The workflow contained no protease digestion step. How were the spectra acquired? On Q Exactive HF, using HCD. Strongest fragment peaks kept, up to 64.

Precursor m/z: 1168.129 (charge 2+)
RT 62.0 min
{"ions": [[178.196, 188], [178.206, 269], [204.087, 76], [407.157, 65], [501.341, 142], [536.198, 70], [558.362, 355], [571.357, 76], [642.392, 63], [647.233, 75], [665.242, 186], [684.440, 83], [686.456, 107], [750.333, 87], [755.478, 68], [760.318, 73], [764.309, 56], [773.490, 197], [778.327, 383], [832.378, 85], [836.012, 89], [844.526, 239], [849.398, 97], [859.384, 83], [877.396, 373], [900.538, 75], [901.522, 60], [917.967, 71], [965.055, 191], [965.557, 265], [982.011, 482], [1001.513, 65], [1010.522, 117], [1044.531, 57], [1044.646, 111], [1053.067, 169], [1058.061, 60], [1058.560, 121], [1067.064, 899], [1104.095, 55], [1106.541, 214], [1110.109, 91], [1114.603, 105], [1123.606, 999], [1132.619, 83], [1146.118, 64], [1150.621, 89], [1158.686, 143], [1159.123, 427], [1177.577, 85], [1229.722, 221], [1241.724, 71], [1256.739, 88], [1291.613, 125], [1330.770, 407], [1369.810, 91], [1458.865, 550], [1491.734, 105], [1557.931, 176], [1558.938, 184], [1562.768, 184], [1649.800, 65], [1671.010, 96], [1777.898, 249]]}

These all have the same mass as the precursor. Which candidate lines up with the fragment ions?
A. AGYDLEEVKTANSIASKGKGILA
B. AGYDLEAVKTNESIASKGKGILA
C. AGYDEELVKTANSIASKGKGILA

AGYDEELVKTANSIASKGKGILA, candidate C. b and y ions matched in the spectrum: 29 for A, 20 for B and 34 for C.

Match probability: 99%
Peak labels:
501.34,y_5
558.36,y_6
686.46,y_7
773.49,y_8
844.53,y_9
1044.65,y_11
1158.69,y_12
1229.72,y_13
1330.77,y_14
1458.87,y_15
1557.93,y_16
1671.01,y_17
836.01,y_17^2+
900.54,y_18^2+
965.06,y_19^2+
1104.10,y_21^2+
1132.62,y_22^2+
407.16,b_4
536.20,b_5
665.24,b_6
778.33,b_7
877.40,b_8
1106.54,b_10
1177.58,b_11
1291.61,b_12
1491.73,b_14
1562.77,b_15
1649.80,b_16
1777.90,b_17
917.97,b_18^2+
982.01,b_19^2+
1010.52,b_20^2+
1067.06,b_21^2+
1123.61,b_22^2+
755.48,y_8-H2O
647.23,b_6-H2O
760.32,b_7-H2O
859.38,b_8-H2O
1001.51,b_20-H2O^2+
1058.06,b_21-H2O^2+
1058.56,b_21-NH3^2+
1114.60,b_22-H2O^2+
750.33,a_7
849.40,a_8
1159.12,p-H2O^2+
965.56,y_19^2+ iso1
1558.94,y_16 iso1